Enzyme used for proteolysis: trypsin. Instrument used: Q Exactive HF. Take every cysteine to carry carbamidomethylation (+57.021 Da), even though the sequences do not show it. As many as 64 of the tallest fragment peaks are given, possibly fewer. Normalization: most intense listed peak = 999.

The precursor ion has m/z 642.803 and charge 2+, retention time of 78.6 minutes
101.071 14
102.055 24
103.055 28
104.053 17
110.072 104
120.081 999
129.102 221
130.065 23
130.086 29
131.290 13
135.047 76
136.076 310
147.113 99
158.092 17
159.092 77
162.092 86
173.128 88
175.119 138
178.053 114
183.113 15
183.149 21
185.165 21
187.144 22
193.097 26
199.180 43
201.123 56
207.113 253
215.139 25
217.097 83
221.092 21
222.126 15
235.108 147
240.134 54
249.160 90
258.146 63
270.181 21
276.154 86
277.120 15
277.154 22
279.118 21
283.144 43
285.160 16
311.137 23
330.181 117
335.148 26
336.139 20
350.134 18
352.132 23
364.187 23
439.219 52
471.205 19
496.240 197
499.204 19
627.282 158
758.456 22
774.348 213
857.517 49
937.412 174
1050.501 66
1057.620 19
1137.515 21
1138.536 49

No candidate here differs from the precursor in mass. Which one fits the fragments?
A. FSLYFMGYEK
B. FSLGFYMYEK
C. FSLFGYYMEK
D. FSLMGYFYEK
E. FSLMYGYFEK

Candidate A: FSLYFMGYEK. Ion types: b and y; matched: 10 for A, 7 for B, 6 for C, 7 for D and 6 for E.

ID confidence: 0.99
Annotation: y1 = 147.113, y2 = 276.154, y3 = 439.219, y4 = 496.240, y5 = 627.282, y6 = 774.348, y7 = 937.412, y8 = 1050.501, y9 = 1137.515, b2 = 235.108, y1-H2O = 129.102, y1-NH3 = 130.086, y2-H2O = 258.146, b2-H2O = 217.097, b3-H2O = 330.181, a2 = 207.113, int. SL-CO = 173.128, int. SL-H2O = 183.113, int. GY-CO = 193.097, int. SL = 201.123, int. GY = 221.092, int. LY-CO = 249.160, int. LY = 277.154, int. FM = 279.118, int. YF-CO = 283.144, int. YF = 311.137, int. FMG = 336.139, int. GYE = 350.134, int. MGY = 352.132, int. SLY = 364.187, int. YFMG = 499.204, E immonium = 102.055, M immonium = 104.053, F immonium = 120.081, Y immonium = 136.076